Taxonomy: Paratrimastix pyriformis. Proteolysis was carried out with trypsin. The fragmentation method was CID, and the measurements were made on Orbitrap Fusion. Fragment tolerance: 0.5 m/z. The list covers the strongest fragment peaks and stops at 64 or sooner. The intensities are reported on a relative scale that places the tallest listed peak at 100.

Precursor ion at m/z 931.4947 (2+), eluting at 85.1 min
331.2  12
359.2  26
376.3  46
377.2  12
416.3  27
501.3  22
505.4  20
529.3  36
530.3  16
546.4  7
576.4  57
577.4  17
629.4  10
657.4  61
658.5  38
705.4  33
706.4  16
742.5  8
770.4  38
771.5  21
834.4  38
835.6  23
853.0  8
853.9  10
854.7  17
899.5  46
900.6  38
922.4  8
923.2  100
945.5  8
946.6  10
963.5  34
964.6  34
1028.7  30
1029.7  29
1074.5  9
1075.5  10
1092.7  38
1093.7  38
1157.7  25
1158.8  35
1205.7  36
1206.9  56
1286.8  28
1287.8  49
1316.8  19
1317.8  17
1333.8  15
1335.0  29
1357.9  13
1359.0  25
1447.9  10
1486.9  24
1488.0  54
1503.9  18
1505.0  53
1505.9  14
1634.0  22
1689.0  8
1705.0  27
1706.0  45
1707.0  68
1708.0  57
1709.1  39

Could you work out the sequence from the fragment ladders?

Charge 2+ and m/z 931.4947 put the neutral mass of the precursor at 1860.975 Da.

Stepping through the y ions from the C-terminus, beginning from water plus a proton (19.018):
y1 376.3: +357.3 = K(+229.16)
y2 505.4: +129.1 = E
y3 576.4: +71.0 = A
y4 705.4: +129.0 = E
y5 834.4: +129.0 = E
y6 963.5: +129.1 = E
y7 1092.7: +129.2 = E
y8 1205.7: +113.0 = L/I
y9 1333.8: +128.1 = Q
y11 1503.9: +170.1 = tentatively A + V, or G + L/I, order unknown
Taking the last y ion from MH+ leaves 358.1 = E with the terminal +229.16

Stepping through the b ions from the N-terminus, beginning from a proton (1.007):
b1 359.2: +358.2 = E with the terminal +229.16
b2 416.3: +57.1 = G
b3 529.3: +113.0 = L/I
b4 657.4: +128.1 = Q
b5 770.4: +113.0 = L/I
b6 899.5: +129.1 = E
b8 1157.7: +258.2 = tentatively E + E

The matched sequence, [+229.1629]-EGLQLEEEEAEK[+229.1629], has a theoretical mass of 1860.972 Da. The ladders do not distinguish L from I.

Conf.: 0.99
Ions assigned:
ion	m/z
a1+	331.2
b1+	359.2
y1+	376.3
y1+ iso1	377.2
b2+	416.3
a3+	501.3
y2+	505.4
b3+	529.3
b3+ iso1	530.3
y3+	576.4
y3+ iso1	577.4
a4+	629.4
b4+	657.4
y4+	705.4
y4+ iso1	706.4
a5+	742.5
b5+	770.4
b5+ iso1	771.5
y5+	834.4
y5+ iso1	835.6
b6+	899.5
parent-H2O++	922.4
y6-H2O+	945.5
y6+	963.5
y7-H2O+	1074.5
y7-NH3+	1075.5
y7+	1092.7
b8+	1157.7
y8+	1205.7
y9+	1333.8
y11+	1503.9